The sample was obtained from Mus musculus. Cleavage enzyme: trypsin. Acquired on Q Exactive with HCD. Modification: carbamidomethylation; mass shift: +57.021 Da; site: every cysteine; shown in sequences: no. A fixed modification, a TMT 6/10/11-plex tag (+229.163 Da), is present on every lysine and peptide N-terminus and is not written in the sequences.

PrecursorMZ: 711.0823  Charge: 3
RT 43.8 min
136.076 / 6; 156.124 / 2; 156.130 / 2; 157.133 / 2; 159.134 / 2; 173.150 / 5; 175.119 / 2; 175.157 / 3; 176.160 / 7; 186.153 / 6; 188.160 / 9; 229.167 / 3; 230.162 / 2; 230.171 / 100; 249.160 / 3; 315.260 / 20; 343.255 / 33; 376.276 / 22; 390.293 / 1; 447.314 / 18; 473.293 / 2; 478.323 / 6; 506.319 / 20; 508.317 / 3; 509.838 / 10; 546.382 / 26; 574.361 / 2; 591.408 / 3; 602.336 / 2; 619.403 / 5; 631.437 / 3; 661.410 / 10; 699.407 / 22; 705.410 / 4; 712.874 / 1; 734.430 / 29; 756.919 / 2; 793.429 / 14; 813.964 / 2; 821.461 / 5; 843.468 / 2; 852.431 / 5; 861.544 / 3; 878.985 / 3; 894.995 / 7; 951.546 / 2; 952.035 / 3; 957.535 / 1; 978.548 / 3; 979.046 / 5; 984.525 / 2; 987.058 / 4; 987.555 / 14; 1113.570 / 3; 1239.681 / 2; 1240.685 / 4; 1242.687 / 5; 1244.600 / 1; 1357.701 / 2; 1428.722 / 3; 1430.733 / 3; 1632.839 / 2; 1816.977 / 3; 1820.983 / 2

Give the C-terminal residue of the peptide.
Lysine [K].

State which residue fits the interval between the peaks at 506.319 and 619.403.
The residue mass of leucine or isoleucine (L/I) is 113.084, which matches the gap of 113.084.

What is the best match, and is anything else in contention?
1) LYIDSYEKDVAK 0.99

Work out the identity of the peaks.
imm(Y): 136.076
whole tag: 230.171
a1: 315.260
b1: 343.255
y1: 376.276
y2: 447.314
int(KD): 473.293
a2: 478.323
b2: 506.319
y5++: 509.838
y3: 546.382
y6++: 574.361
a3: 591.408
int(EKD): 602.336
b3: 619.403
y4: 661.410
y8++: 699.407
precursor-NH3+++: 705.410
b4: 734.430
y9++: 756.919
b9++: 793.429
b5: 821.461
y11++: 894.995
b6: 984.525
b7: 1113.570

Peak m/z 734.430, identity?
The ion b4 gives the peak at m/z 734.430; it corresponds to the first 4 residues (LYID), charge 1+.

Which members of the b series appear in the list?
b1, b2, b3, b4, b5, b6, b7 and b9.

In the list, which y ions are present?
y1, y2, y3, y4, y5, y6, y8, y9 and y11.